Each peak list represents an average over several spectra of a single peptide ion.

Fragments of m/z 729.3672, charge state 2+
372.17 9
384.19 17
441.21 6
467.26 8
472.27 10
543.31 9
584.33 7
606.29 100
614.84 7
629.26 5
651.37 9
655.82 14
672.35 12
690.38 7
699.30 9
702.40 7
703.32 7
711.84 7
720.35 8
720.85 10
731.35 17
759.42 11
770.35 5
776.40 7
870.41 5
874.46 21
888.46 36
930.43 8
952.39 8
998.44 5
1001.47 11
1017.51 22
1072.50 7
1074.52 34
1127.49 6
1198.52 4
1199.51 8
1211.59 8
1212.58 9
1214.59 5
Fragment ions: y6 702.40, y7 759.42, y8 888.46, y9 1017.51, y10 1074.52, y11 1211.59, y11++ 606.29, y12++ 655.82, b3 384.19, b4 441.21, b6 699.30, b9 998.44, b10 1127.49, b11 1198.52, precursor-H2O++ 720.35, precursor-NH3++ 720.85, int LEE 372.17, y11 M+1 1212.58
Best candidate: FVHGEEGLEEALK
Posterior probability: 99%
Could also be: none
Mods: none | Formula: C65H100N16O22 | Intensity explained: 62%

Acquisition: Sample source (organism): Zea mays. For these spectra the fragmentation method was CID.